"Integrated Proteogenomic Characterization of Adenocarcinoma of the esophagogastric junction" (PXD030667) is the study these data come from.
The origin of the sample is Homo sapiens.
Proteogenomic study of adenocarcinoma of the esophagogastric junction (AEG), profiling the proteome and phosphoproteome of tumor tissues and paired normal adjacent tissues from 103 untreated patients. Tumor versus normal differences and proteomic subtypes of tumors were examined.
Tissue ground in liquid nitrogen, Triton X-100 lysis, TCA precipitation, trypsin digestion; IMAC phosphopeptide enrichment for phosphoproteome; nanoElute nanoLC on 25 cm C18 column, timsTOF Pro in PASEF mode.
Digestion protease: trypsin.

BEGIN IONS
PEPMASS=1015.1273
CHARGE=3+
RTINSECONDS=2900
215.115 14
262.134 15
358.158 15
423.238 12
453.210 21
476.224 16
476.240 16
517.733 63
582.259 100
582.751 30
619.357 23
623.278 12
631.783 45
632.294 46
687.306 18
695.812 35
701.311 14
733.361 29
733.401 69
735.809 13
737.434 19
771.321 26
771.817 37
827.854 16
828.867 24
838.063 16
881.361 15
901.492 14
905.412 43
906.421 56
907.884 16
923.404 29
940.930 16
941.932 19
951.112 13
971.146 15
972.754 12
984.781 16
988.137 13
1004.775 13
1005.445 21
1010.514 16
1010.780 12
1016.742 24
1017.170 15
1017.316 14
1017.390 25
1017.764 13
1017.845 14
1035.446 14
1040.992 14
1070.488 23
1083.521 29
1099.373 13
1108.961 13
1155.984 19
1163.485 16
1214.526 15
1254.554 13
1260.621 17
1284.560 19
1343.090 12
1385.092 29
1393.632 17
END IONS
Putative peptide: KFPVFNPATEEELC[Trioxidation]QVEEGDKEDVDK - 85%
Formula: C130H199N31O51S | Monoisotopic mass: 3042.3652 Da | Share of listed intensity explained: 51% | From protein: Aldehyde dehydrogenase 1A1 (ALDH1A1, P00352) | Residues: 37-62 | Taxon: Homo sapiens | Neutral mass: 3042.360 Da
Peak annotations:
y2+	262.134
y4+	476.240
y6+	733.361
y8+	905.412
y8++	453.210
y9++	517.733
y10+	1163.485
y10++	582.259
y11++	631.783
y12++	695.812
y13++	771.321
y14++	827.854
y24+++	923.404
b5+	619.357
b6+	733.401
b8+	901.492
b11+	1260.621
b16++	940.930
b17++	1005.445
b20++	1155.984
b22++	1284.560
y11-NH3++	623.278
y12-NH3++	687.306
int VEE	358.158
y13++ 13C	771.817